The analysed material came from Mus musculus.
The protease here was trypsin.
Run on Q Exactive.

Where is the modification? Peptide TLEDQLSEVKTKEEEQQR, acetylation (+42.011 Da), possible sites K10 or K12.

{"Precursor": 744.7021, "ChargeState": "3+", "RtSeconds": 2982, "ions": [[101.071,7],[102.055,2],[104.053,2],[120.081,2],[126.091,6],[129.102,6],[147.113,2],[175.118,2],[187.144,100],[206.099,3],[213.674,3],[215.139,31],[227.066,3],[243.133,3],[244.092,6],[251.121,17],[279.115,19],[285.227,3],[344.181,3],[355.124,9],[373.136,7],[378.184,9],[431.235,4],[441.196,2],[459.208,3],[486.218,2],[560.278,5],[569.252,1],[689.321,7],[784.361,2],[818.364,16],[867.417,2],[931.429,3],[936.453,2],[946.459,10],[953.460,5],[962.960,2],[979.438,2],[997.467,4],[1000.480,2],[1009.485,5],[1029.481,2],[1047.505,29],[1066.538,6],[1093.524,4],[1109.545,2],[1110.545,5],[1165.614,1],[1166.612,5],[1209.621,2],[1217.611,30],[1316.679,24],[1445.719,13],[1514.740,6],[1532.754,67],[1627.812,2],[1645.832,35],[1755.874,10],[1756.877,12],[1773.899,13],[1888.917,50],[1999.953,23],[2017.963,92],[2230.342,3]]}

Supporting ion data: y7 at 946.459 and y8 at 1047.505. Fit: K10, not K12. Modified at K10: TLEDQLSEVK(ac)TKEEEQQR.

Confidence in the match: 99%
Annotation: 187.14 is a2 | 2017.96 is y16 | 1532.75 is y12 | 1888.92 is y15 | 1645.83 is y13 | 215.14 is b2 | 1217.61 is y9 | 1047.51 is y8 | 1316.68 is y10 | 1999.95 is y16-H2O | 818.36 is y6 | 1773.90 is y14 | 1445.72 is y11 | 1756.88 is y14-NH3 | 946.46 is y7 | 1755.87 is y14-H2O | 355.12 is int(EDQ-H2O) | 689.32 is y5 | 101.07 is imm. Q | 373.14 is int(EDQ) | 244.09 is int(DQ) | 126.09 is imm. K(ac)-NH3 | 1514.74 is y12-H2O | 560.28 is y4 | 1009.49 is y16++ | 431.24 is y3 | 243.13 is int(LE) | 344.18 is b3 | 459.21 is b4 | 486.22 is int(LEDQ) | 441.20 is b4-H2O | 175.12 is y1 | 102.06 is imm. E | 1000.48 is y16-H2O++ | 1627.81 is y13-H2O | 936.45 is y15-NH3++ | 569.25 is b5-H2O